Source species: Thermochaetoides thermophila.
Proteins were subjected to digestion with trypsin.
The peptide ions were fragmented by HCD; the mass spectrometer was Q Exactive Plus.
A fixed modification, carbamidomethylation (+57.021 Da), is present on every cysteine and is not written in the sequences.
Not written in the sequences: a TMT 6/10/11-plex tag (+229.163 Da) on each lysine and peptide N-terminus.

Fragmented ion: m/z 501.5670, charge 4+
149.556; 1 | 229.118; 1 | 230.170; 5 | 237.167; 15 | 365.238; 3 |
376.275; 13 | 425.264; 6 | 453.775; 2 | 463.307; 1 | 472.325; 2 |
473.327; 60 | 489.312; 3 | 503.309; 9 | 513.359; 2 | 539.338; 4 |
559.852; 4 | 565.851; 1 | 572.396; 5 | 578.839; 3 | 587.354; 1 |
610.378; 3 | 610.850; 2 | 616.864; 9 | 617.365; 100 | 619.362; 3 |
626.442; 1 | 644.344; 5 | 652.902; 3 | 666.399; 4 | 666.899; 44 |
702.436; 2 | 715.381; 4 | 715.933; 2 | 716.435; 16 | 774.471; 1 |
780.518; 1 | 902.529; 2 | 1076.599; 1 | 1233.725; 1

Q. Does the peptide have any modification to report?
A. Yes; deamidation on N3.

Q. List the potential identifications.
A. FKN(+0.98)GVLDVVVPK
Match confidence: very high
Alternatives: nothing close

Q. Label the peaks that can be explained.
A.
376.28: y1
473.33: y2
237.17: y2²⁺
572.40: y3
425.26: b3²⁺
453.78: b4²⁺
503.31: b5²⁺
559.85: b6²⁺
1233.73: b7
617.37: b7²⁺
666.90: b8²⁺
716.44: b9²⁺
229.12: int LD
230.17: whole tag

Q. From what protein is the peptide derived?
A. Putative heat shock protein (CTHT_0042100, G0SAF6, Chaetomium thermophilum), residues 171 to 182.

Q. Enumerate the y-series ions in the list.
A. y1, y2 and y3.

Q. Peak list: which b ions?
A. b3, b4, b5, b6, b7, b8 and b9.

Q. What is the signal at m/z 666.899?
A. Identity of m/z 666.899: b8²⁺ - the first 8 residues (FKNGVLDV), charge 2+.